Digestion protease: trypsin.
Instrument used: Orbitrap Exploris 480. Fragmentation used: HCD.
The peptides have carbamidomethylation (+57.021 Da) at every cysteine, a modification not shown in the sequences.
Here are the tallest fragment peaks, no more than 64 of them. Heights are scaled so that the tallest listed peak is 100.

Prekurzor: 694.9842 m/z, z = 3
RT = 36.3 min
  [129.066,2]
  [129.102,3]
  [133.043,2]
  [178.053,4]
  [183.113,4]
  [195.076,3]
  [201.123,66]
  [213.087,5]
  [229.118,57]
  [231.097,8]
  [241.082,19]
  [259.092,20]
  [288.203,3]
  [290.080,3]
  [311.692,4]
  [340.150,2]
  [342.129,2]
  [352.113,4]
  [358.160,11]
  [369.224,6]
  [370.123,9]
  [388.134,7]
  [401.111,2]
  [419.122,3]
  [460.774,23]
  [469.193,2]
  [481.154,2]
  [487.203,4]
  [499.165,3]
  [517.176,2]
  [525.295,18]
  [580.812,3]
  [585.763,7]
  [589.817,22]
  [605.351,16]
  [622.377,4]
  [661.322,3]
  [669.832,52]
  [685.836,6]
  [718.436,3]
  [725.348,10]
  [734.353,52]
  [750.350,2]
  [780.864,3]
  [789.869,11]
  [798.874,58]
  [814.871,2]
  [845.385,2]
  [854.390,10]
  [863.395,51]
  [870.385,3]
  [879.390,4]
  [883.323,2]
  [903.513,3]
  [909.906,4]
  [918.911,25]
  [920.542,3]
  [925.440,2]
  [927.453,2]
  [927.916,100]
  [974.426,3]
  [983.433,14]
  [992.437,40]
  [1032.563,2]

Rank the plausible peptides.
VEEEEECEEGQIPRPRP
Confidence in the match: 99%

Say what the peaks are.
927.916 y15++; 201.123 a2; 798.874 y13++; 229.118 b2; 734.353 y12++; 669.832 y11++; 863.395 y14++; 992.437 y16++; 918.911 y15-H2O++; 460.774 y8++; 589.817 y10++; 259.092 int EE; 241.082 int EE-H2O; 525.295 y9++; 605.351 y5-NH3; 983.433 y16-H2O++; 358.160 b3; 789.869 y13-H2O++; 725.348 y12-H2O++; 854.390 y14-H2O++; 370.123 int EEE-H2O; 231.097 int EE-CO; 388.134 int EEE; 369.224 y3; 487.203 b4; 311.692 y5++; 622.377 y5; 903.513 y8-NH3; 419.122 int EEC; 920.542 y8; 718.436 y6-NH3; 290.080 int EC; 661.322 y11-NH3++; 580.812 y10-H2O++; 133.043 C(cam) immonium; 1032.563 y9-NH3; 401.111 int EEC-H2O; 517.176 int EEEE; 469.193 b4-H2O; 340.150 b3-H2O

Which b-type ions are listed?
b2, b3 and b4.

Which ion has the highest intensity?
The peak at m/z 927.916 is assigned to y15++, which represents the last 15 residues (EEEECEEGQIPRPRP), charge 2+.

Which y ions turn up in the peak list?
y3, y5, y8, y9, y10, y11, y12, y13, y14, y15 and y16.

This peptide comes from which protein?
Beta-conglycinin alpha' subunit (CG-1, P11827, Glycine max), residues 63 to 79 (not unique: other genes encoding it, 3).